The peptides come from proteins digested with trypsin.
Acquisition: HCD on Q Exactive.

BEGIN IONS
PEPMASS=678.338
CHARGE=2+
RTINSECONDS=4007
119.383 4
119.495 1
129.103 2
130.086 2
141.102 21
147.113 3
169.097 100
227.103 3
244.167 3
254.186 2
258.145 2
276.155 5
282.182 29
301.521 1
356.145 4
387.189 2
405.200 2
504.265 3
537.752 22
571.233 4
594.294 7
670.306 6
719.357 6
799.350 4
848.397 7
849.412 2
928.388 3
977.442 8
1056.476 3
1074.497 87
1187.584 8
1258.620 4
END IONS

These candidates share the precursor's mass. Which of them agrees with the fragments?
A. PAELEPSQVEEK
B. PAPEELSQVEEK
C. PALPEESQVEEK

C, which is PALPEESQVEEK. Compare the matched b and y ions: 9 for A, 9 for B and 14 for C.

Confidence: 99%
Ions assigned:
mz,ion
129.10,y1-H2O
130.09,y1-NH3
141.10,a2
147.11,y1
169.10,b2
227.10,int PE
254.19,a3
258.15,y2-H2O
276.16,y2
282.18,b3
356.15,int PEE
387.19,y3-H2O
405.20,y3
504.27,y4
537.75,y9^2
571.23,int PEESQ
594.29,y10^2
670.31,int PEESQV
719.36,y6
848.40,y7
977.44,y8
1056.48,y9-H2O
1074.50,y9
1187.58,y10
1258.62,y11